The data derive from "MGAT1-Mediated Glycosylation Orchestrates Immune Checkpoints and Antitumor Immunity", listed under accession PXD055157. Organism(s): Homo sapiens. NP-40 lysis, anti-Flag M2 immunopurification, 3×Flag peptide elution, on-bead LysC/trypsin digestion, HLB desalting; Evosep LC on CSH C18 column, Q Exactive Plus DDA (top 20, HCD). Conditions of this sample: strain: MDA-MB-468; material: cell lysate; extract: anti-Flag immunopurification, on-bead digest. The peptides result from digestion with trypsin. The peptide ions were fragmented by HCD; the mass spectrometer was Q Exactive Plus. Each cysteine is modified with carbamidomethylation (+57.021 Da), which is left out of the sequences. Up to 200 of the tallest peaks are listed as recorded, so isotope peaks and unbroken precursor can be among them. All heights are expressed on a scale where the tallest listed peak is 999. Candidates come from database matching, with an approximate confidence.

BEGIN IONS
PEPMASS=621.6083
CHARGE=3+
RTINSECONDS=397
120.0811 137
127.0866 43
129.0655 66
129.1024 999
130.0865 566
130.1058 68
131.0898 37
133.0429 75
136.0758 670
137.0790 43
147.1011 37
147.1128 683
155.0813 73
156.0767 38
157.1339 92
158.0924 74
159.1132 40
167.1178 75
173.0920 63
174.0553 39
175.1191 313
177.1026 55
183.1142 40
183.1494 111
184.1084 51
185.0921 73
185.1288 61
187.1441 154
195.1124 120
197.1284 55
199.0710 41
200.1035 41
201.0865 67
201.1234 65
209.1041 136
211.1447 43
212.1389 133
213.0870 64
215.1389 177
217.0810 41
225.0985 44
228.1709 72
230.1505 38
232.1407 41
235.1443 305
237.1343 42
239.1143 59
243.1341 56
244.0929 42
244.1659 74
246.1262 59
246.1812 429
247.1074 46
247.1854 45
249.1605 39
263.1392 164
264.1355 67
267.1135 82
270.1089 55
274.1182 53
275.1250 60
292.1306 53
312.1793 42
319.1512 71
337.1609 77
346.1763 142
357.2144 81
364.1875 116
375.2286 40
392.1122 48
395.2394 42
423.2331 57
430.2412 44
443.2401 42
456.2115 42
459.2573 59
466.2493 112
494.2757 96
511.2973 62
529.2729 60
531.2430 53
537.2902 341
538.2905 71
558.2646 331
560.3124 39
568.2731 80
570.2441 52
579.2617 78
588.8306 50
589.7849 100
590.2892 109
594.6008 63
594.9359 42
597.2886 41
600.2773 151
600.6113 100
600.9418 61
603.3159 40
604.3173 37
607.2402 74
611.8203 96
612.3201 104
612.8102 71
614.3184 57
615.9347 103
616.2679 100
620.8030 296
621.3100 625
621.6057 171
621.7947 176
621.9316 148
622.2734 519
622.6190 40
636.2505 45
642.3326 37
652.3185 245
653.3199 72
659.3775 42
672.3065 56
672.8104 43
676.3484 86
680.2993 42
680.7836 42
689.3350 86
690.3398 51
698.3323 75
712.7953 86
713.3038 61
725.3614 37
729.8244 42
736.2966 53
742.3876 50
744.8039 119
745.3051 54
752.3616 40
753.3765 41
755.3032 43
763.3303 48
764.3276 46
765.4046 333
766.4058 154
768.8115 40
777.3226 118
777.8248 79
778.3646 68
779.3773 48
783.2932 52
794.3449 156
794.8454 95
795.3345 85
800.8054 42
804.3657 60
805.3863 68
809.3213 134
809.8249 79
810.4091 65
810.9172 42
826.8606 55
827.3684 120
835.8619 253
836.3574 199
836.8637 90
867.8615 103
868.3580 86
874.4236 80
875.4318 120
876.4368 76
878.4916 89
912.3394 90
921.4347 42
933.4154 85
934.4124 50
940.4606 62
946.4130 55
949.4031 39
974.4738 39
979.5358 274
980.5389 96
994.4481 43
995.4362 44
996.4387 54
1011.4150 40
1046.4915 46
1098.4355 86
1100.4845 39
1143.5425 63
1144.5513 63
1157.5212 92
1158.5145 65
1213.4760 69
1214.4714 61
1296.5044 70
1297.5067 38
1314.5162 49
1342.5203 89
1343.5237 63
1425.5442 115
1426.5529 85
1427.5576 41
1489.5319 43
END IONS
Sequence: KM[Oxidation]EDSVGCLETAEEVK + a sodium ion in place of a proton (+21.982 Da) (site open)
P(correct): 90%
Source protein: Myosin-9 (MYH9, P35579); Location: 1372-1387; Organism: Homo sapiens
Annotation: y1-H2O 129.1024; y1 147.1128; y1-NH3 130.0865; y2 246.1812; y15-CH4SO(2+) 835.8619; y15-CH4SO(2+)+i 836.3574; p(3+) 621.6057; y14(2+) 794.3449; p-CH4SO(3+) 600.2773; b14(2+) 809.3213; b2-CH4SO 212.1389; y7 827.3684; b13(2+) 744.8039; p-NH3(3+) 615.9347; y15(2+) 867.8615; p-CH4SO(3+)+i 600.6113; p-NH3(3+)+i 616.2679; y14(2+)+i 794.8454; y10 1157.5212; y15-CH4SO(2+)+2i 836.8637; y15(2+)+i 868.3580; y3-H2O 357.2144; b14(2+)+i 809.8249; y10(2+) 579.2617; y6 698.3323; Imm-C(cam) 133.0429; b5 607.2402; y2-H2O 228.1709; y1-H2O+i 130.1058; y10+i 1158.5145; y8 940.4606; p-CH4SO(3+)+2i 600.9418; y12(2+) 672.3065; b13(2+)+i 745.3051; b7 763.3303; internal M[Oxidation]ED 392.1122; b7+i 764.3276; y2+i 247.1854; y12(2+)+i 672.8104; b14-NH3(2+) 800.8054; b4-CH4SO 456.2115; y13(2+) 729.8244; y5 597.2886; y3 375.2286; y9 1100.4845; y1-NH3+i 131.0898